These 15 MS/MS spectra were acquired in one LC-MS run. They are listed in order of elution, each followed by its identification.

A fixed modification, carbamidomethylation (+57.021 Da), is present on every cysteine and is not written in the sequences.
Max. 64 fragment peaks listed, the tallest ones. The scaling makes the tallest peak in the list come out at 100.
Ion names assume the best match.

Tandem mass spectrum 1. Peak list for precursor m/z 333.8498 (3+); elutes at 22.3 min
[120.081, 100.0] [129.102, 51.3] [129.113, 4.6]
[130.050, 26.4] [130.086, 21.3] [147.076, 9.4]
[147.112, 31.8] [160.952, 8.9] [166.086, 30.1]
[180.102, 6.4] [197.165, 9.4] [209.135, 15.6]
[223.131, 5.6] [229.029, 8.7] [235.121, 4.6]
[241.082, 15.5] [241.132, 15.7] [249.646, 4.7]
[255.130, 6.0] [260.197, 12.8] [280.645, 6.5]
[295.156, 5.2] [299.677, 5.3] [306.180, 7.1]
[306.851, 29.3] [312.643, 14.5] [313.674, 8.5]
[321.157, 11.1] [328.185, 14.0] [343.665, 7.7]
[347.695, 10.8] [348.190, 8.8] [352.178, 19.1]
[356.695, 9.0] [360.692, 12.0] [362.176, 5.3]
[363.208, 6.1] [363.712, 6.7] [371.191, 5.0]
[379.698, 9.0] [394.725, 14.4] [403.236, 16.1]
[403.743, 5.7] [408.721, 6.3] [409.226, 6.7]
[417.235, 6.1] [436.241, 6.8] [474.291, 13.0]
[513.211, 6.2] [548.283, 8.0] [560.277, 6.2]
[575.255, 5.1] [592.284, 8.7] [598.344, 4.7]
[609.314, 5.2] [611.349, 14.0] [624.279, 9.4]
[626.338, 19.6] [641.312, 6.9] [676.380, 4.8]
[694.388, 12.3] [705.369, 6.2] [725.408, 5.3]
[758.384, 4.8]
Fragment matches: {"imm(F)": 120.081, "y1-NH3": 130.050, "b6": 626.338, "y1": 147.076, "b6(2+)": 313.674, "b7(2+)": 363.208, "b7": 725.408, "b6-NH3": 609.314, "a6": 598.344}
Candidate: KAHAFAVQQ [90%]
Observed mass: 998.528 Da

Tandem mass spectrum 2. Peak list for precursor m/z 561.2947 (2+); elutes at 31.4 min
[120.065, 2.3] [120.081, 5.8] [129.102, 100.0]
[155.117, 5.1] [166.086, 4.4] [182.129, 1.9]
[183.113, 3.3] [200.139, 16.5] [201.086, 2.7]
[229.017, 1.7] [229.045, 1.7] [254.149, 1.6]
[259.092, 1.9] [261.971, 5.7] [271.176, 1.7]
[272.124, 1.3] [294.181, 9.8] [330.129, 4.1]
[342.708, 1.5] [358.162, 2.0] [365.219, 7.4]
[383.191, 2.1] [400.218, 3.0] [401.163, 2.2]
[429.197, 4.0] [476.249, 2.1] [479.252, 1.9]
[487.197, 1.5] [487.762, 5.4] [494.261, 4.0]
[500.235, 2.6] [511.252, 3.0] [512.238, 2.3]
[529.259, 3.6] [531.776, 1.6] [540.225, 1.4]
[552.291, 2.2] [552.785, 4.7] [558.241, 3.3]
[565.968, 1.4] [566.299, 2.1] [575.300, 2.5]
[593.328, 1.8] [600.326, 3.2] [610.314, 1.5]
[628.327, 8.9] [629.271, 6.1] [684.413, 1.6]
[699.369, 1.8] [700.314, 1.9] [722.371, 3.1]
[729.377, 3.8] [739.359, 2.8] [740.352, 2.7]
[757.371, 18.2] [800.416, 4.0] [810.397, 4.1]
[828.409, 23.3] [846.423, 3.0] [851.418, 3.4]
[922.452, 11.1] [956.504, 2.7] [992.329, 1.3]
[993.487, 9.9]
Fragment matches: {"b8": 828.409, "b7": 757.371, "b2": 200.139, "y8": 922.452, "y9": 993.487, "y2": 294.181, "b6": 628.327, "y3": 365.219, "imm(F)": 120.081, "precursor-NH3(2+)": 552.785, "y1": 166.086, "b8-H2O": 810.397, "internal AEE": 330.129, "a8": 800.416, "y4": 494.261, "internal AEEV": 429.197, "a7": 729.377, "b5": 529.259, "y7": 851.418, "b2-NH3": 183.113, "y6": 722.371, "b5-H2O": 511.252, "b4": 400.218, "b7-H2O": 739.359, "internal AE": 201.086, "b9": 956.504, "b7-NH3": 740.352, "b5-NH3": 512.238, "internal AAEE": 401.163, "precursor-H2O(2+)": 552.291, "y4-H2O": 476.249, "b4-NH3": 383.191, "internal EEV": 358.162, "b2-H2O": 182.129, "internal EE": 259.092, "y5": 593.328, "b3": 271.176, "b3-NH3": 254.149, "b6-H2O": 610.314, "internal AAE": 272.124}
Candidate: KAAEEVEAKF [99%]
Observed mass: 1120.575 Da

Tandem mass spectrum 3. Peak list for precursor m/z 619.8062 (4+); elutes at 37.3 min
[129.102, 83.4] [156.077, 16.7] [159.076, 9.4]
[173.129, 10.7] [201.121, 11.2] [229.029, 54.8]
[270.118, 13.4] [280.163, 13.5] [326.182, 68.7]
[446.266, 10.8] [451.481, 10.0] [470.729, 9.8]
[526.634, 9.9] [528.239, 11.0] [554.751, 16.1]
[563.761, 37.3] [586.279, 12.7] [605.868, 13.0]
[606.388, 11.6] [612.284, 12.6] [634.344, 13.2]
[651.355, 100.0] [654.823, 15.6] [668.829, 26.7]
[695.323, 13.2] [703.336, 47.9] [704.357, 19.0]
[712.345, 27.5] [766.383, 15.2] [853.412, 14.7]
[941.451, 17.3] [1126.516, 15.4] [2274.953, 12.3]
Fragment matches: {"y6": 651.355, "y6(2+)": 326.182, "b21(3+)": 703.336, "b11(2+)": 563.761, "b14(2+)": 712.345, "b13(2+)": 668.829, "y1": 156.077, "b11-H2O(2+)": 554.751, "b11": 1126.516, "y7": 766.383, "y8": 853.412, "y2": 270.118, "b12(2+)": 612.284, "internal IS": 201.121, "b10(2+)": 528.239, "internal IS-CO": 173.129, "y9(2+)": 470.729, "internal SA": 159.076}
Candidate: KISEDSNHGSAPLSLSSDPGKVNH [99%]
Observed mass: 2475.196 Da

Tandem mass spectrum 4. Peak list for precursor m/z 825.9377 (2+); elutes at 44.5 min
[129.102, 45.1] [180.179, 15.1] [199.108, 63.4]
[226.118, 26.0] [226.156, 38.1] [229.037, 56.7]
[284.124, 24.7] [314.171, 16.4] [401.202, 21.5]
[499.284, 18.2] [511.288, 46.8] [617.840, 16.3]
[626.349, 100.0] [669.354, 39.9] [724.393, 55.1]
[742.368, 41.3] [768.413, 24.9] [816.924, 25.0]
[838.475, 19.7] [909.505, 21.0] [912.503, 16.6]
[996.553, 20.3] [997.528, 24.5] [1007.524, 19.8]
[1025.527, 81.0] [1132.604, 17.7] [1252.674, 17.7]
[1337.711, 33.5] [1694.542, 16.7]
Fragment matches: {"y6": 626.349, "b10": 1025.527, "y2-H2O": 199.108, "y5-H2O": 511.288, "b7": 742.368, "b13(2+)": 669.354, "internal PK": 226.156, "b13": 1337.711, "internal PQ": 226.118, "precursor-H2O(2+)": 816.924, "b15(2+)": 768.413, "b3-H2O": 284.124, "a10": 997.528, "y4": 401.202, "y9": 909.505, "y10": 996.553, "b10-H2O": 1007.524, "y12": 1252.674, "y3": 314.171, "y12-H2O(2+)": 617.840}
Candidate: [Acetyl]-ATSPQKSPSVPKSPTP [90%]
Observed mass: 1649.861 Da

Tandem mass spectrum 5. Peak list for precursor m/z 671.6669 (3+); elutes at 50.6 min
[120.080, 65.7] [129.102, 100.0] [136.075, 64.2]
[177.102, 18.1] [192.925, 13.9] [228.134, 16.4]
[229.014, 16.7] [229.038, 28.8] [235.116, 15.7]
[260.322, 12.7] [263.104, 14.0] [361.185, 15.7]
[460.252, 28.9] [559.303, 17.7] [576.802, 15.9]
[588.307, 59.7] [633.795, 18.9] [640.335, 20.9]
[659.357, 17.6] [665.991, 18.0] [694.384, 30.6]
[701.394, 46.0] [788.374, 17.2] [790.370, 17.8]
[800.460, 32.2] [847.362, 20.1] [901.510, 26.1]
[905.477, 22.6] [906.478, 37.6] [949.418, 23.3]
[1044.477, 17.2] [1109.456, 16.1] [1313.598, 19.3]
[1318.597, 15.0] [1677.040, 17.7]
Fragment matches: {"imm(Y)": 136.075, "y5": 588.307, "y6": 701.394, "y7": 800.460, "y4": 460.252, "y8": 901.510, "b11": 949.418, "precursor-NH3(3+)": 665.991, "y10-H2O(2+)": 559.303, "y3": 361.185}
Candidate: KSSGAGSTSDAYTVIQVGRE [90%]
Observed mass: 2011.979 Da

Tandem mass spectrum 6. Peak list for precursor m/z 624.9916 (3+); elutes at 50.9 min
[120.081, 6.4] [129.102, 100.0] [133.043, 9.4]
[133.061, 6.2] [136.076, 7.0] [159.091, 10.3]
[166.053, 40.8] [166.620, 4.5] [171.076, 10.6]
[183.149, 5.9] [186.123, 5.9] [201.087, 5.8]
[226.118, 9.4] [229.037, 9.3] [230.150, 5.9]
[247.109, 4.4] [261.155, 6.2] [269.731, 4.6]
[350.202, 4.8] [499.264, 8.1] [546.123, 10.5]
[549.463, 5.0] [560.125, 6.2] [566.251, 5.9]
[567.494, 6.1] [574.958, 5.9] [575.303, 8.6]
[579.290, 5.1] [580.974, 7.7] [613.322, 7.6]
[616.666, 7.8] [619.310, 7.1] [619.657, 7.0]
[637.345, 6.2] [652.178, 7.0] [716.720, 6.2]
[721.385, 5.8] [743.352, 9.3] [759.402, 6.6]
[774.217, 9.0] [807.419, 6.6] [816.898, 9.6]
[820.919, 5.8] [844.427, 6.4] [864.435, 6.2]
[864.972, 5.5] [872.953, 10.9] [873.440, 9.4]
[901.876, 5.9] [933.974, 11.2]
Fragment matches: {"y15(2+)": 872.953, "imm(W)": 159.091, "b7": 743.352, "y4": 499.264, "precursor-NH3(3+)": 619.310, "y6": 759.402, "imm(F)": 120.081, "y14(2+)": 844.427, "y15-NH3(2+)": 864.435, "y1": 133.061, "y2": 261.155, "b2": 186.123}
Candidate: KGVEAEEWGKFLHTKN [90%]
Observed mass: 1871.953 Da

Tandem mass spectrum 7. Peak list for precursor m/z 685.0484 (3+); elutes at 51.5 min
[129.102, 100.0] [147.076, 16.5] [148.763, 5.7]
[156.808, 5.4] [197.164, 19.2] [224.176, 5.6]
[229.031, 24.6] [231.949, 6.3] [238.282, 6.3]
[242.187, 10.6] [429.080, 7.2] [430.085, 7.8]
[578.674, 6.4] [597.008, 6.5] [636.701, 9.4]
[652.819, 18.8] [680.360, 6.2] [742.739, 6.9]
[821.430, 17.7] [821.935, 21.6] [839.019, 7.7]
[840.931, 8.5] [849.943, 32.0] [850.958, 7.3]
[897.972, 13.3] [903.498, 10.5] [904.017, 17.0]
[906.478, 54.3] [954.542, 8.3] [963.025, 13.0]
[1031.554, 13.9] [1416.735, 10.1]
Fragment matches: {"y17(2+)": 906.478, "y16(2+)": 849.943, "y15(2+) iso1": 821.935, "y15(2+)": 821.430, "y2": 147.076, "y9": 1031.554, "y17-NH3(2+)": 897.972, "y18(2+)": 963.025, "b2": 242.187, "b16(2+)": 903.498, "y13": 1416.735, "y16-H2O(2+)": 840.931, "y12(2+)": 680.360, "b2-H2O": 224.176}
Candidate: KILGPQGNTIKRLQEETGA [99%]
Observed mass: 2052.123 Da

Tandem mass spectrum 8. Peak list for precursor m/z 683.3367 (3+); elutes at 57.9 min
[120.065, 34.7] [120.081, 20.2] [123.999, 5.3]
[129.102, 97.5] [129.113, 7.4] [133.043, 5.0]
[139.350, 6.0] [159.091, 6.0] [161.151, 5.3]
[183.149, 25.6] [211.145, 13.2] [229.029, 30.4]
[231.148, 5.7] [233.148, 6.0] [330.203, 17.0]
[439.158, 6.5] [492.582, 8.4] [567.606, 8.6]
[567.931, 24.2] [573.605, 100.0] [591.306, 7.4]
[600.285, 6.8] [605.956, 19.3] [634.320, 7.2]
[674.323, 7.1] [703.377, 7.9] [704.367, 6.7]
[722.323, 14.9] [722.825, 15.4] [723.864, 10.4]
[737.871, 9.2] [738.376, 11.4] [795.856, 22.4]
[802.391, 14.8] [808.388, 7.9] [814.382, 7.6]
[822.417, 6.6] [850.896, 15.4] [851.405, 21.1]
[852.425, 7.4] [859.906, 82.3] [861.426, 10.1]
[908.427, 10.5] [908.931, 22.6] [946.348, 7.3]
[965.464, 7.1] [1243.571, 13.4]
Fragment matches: {"b15(2+)": 859.906, "y1": 120.065, "b16(2+) iso1": 908.931, "y15(2+)": 851.405, "imm(F)": 120.081, "y3": 330.203, "b15-H2O(2+)": 850.896, "b14(2+)": 802.391, "b13(2+) iso1": 738.376, "b16(2+)": 908.427, "b13(2+)": 737.871, "internal GHED": 439.158, "y2": 233.148}
Candidate: KFAEGKLFEETGHEDPIT [90%]
Observed mass: 2046.988 Da

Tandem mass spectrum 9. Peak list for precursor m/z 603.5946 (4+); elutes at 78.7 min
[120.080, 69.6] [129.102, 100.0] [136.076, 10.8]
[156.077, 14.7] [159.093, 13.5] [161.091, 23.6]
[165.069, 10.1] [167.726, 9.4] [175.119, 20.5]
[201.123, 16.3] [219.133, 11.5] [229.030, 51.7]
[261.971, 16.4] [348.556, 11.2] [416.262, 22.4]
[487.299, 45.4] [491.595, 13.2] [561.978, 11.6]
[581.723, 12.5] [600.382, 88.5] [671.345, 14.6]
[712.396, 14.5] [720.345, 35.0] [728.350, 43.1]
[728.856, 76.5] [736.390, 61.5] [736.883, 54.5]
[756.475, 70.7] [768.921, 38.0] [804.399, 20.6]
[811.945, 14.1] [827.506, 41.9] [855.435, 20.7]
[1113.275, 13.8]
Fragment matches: {"y5": 600.382, "y7": 756.475, "b14(2+)": 736.390, "y4": 487.299, "y8": 827.506, "y3": 416.262, "y1": 175.119}
Candidate: KTKVIESTQGLGNDLAGVLALQR [90%]
Observed mass: 2410.349 Da

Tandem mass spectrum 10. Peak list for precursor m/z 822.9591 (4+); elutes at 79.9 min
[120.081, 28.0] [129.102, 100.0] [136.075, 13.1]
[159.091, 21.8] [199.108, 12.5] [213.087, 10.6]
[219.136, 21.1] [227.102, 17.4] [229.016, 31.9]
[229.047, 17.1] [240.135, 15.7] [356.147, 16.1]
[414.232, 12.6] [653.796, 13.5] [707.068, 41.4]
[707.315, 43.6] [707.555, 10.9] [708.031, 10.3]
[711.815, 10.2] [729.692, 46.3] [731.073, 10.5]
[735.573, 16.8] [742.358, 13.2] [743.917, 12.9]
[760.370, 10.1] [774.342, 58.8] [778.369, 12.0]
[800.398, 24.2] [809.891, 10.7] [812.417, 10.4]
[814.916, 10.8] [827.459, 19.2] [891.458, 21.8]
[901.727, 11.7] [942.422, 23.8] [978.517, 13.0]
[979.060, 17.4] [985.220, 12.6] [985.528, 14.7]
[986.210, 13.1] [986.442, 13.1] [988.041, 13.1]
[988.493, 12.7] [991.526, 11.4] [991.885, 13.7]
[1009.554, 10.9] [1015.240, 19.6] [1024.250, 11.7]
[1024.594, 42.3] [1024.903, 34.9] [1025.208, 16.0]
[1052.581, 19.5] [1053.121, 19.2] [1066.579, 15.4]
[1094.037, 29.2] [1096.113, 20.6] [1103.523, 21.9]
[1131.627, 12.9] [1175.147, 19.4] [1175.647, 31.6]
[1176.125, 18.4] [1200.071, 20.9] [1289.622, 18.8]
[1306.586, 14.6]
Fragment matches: {"y23(2+) iso1": 1175.647, "b2-H2O(2+)": 120.081, "y2": 219.136, "y21(2+)": 1096.113, "y20(2+)": 1052.581, "y23(2+)": 1175.147, "b7": 827.459, "y19(2+)": 979.060, "b2-NH3": 240.135, "b19(2+)": 988.041, "y22(2+)": 1131.627, "b7(2+)": 414.232, "b29(3+)": 1024.250, "b9-H2O": 1009.554, "y21(3+)": 731.073}
Candidate: KQIEINTISASFGGLASRTPAVHRHVLSVLS [90%]
Observed mass: 3287.807 Da
Another precursor seems to contribute: KATGYQELPDWPEEAPDPSVRNVEVPEWTKCSNRE/5 at m/z 823.59, with b7 778.369, b8 891.458, b11 1289.622, y10 1306.586

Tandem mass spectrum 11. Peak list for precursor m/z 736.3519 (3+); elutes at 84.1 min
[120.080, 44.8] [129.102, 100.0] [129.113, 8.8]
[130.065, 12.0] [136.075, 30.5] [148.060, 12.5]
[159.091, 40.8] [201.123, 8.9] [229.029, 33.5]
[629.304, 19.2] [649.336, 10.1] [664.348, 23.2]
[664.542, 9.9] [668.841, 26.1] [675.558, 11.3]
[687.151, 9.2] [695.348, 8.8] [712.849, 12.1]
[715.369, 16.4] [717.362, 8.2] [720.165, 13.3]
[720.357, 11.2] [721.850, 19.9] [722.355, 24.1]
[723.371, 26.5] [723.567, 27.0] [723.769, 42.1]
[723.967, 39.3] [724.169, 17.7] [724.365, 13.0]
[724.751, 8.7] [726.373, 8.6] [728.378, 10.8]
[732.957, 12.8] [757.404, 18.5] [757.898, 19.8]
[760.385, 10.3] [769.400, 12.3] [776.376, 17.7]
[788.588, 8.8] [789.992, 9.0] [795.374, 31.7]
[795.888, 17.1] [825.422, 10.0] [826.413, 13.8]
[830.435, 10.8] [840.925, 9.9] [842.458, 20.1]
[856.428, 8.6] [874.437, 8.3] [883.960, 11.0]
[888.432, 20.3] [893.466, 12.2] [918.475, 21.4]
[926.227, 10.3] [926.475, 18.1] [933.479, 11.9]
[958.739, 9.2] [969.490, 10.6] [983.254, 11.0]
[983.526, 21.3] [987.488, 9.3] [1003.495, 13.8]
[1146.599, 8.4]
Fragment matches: {"imm(F)": 120.080, "imm(W)": 159.091, "b15(2+)": 795.374, "b14(2+) iso1": 722.355, "b16(2+)": 888.432, "b14(2+)": 721.850, "y1": 148.060, "b7": 769.400, "b14-H2O(2+)": 712.849, "b8": 856.428}
Candidate: KEGFGHLSPTGTTEFWLGNE [90%]
Observed mass: 2206.034 Da

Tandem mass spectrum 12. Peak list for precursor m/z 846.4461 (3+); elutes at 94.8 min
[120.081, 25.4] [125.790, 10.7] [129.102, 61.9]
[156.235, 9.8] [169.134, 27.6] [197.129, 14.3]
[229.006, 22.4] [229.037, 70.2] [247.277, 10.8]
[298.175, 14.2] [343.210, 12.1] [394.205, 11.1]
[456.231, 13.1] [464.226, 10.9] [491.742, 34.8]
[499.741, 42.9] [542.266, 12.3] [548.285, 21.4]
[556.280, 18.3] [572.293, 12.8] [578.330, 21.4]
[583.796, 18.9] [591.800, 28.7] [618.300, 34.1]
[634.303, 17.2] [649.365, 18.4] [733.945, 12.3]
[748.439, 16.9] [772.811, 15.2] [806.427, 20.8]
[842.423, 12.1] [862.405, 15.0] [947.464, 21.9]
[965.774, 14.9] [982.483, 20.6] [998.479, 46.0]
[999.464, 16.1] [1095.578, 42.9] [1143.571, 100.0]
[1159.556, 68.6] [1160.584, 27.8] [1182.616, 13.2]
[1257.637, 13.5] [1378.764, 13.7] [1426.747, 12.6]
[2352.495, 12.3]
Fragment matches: {"y10": 1143.571, "b11": 998.479, "y22-H2O(2+)": 1095.578, "b11(2+)": 499.741, "y5": 618.300, "b13(2+)": 591.800, "y8": 947.464, "b12(2+)": 556.280, "internal PVT": 298.175, "b13": 1182.616, "y10(2+)": 572.293, "y13": 1426.747, "b10(2+)": 464.226}
Candidate: KNSGM[Oxidation]PPGAAAIAVLPVTLDTPMNR [90%]
Observed mass: 2536.316 Da

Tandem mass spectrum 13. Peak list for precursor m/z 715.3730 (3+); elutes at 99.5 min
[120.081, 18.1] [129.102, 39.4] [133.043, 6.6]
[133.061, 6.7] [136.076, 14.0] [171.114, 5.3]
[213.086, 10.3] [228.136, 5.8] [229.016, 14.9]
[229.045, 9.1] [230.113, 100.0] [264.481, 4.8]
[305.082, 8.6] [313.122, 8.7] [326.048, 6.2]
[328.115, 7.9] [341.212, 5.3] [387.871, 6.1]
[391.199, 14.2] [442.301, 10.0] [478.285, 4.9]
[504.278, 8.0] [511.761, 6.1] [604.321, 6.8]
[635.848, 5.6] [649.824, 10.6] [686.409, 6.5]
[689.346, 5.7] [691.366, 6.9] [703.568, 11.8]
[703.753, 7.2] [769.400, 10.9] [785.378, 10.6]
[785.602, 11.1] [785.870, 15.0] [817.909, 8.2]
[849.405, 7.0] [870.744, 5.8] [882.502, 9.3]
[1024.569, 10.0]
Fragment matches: {"y2": 230.113, "internal YLN": 391.199, "imm(Y)": 136.076, "b7": 769.400, "b12(2+)": 649.824, "y2-NH3": 213.086, "b10": 1024.569, "b4": 442.301, "b8": 882.502, "b10-NH3(2+)": 504.278, "internal PDD": 328.115, "y1": 133.061, "imm(C(cam))": 133.043}
Candidate: KLTVPDDIAANCIYLNIPN [90%]
Observed mass: 2143.097 Da

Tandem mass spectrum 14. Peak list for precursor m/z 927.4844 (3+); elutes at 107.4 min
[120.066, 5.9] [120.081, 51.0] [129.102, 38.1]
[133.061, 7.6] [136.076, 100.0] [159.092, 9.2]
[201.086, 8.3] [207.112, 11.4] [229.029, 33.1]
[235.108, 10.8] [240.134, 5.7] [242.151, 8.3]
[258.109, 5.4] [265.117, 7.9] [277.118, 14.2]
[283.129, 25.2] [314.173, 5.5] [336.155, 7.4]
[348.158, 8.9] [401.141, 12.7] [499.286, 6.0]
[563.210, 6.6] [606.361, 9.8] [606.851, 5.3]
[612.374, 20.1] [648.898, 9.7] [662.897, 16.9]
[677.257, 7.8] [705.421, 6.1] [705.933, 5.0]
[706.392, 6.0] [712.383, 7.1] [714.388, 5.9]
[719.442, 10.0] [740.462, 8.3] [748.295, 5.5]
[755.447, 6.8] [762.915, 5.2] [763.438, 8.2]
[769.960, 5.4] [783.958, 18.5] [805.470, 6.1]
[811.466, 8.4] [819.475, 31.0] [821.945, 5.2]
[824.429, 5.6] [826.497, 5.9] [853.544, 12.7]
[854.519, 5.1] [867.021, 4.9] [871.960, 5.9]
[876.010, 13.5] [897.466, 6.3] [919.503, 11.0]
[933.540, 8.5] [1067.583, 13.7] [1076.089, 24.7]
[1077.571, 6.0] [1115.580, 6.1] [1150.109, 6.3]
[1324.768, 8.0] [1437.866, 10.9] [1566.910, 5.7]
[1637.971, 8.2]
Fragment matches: {"imm(Y)": 136.076, "b2-H2O(2+)": 120.081, "b14(2+)": 819.475, "y2": 283.129, "b19(2+)": 1076.089, "b5": 612.374, "b13(2+)": 783.958, "b11(2+)": 662.897, "internal FE": 277.118, "b19-NH3(2+)": 1067.583, "b15(2+)": 876.010, "b7": 853.544, "internal NNGD": 401.141, "internal AY-CO": 207.112, "b12": 1437.866, "internal AY": 235.108, "b12(2+)": 719.442, "b10(2+)": 606.361, "internal FEA": 348.158, "internal QL": 242.151, "internal EA": 201.086, "b6": 740.462, "b14": 1637.971, "b11": 1324.768, "y2-H2O": 265.117, "y3-H2O": 336.155, "b4": 499.286, "y1": 120.066, "b13": 1566.910, "b2-NH3": 240.134, "internal IEA": 314.173, "internal QE": 258.109, "b15-H2O(2+)": 867.021}
Candidate: KQEIIKITEQLIEAINNGDFEAYT [99%]
Observed mass: 2779.431 Da

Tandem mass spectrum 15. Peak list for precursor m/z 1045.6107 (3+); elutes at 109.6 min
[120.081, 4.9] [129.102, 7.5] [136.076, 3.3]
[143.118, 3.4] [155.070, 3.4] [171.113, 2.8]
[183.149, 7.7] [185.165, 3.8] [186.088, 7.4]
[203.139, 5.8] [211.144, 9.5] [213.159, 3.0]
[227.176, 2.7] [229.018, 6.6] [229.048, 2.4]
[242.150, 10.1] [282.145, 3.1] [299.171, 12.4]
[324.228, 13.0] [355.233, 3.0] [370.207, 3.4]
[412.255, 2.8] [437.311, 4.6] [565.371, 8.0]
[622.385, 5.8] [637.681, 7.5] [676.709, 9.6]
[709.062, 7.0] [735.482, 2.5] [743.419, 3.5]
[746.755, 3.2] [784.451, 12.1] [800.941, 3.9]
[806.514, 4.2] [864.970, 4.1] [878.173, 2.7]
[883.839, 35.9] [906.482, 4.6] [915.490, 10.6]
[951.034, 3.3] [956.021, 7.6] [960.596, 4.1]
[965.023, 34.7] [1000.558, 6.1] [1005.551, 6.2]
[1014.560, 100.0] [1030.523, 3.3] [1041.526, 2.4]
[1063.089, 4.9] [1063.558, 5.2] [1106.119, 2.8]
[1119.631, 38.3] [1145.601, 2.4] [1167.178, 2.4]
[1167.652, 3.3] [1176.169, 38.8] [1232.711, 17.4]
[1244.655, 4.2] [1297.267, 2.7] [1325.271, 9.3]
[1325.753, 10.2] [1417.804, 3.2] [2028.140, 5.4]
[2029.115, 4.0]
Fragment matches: {"b18(2+)": 1014.560, "b21(2+)": 1176.169, "b20(2+)": 1119.631, "b17(2+)": 965.023, "b22(2+)": 1232.711, "internal PIL": 324.228, "internal LQG": 299.171, "b7": 784.451, "b16(2+)": 915.490, "internal LQ": 242.150, "b2-NH3": 211.144, "b24(2+)": 1325.271, "internal PILLQ": 565.371, "b17-H2O(2+)": 956.021, "internal QG": 186.088, "b18-H2O(2+)": 1005.551, "y2": 203.139, "b18": 2028.140, "b19(2+)": 1063.089, "internal PILL": 437.311, "b16-H2O(2+)": 906.482, "b15(2+)": 864.970, "b14(2+)": 800.941, "internal VL-CO": 185.165, "b13(2+)": 743.419, "internal GL-CO": 143.118, "internal QGLA": 370.207, "imm(Y)": 136.076, "b21-NH3(2+)": 1167.652, "internal VL": 213.159, "y4-H2O": 355.233, "internal LLQG": 412.255, "internal GL": 171.113, "internal IL": 227.176, "b21-H2O(2+)": 1167.178}
Candidate: KVDLQSLPTRAYLDQTVVPILLQGLAVLA [90%]
Observed mass: 3133.810 Da

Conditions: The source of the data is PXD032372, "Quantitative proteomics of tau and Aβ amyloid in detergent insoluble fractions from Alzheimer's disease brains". Sample species: Homo sapiens. The sample: material: frontal cortex; clinical group: Alzheimer's disease. Peptides were generated by digestion with Lys-N. MS instrument: Orbitrap Eclipse | fragmentation: HCD.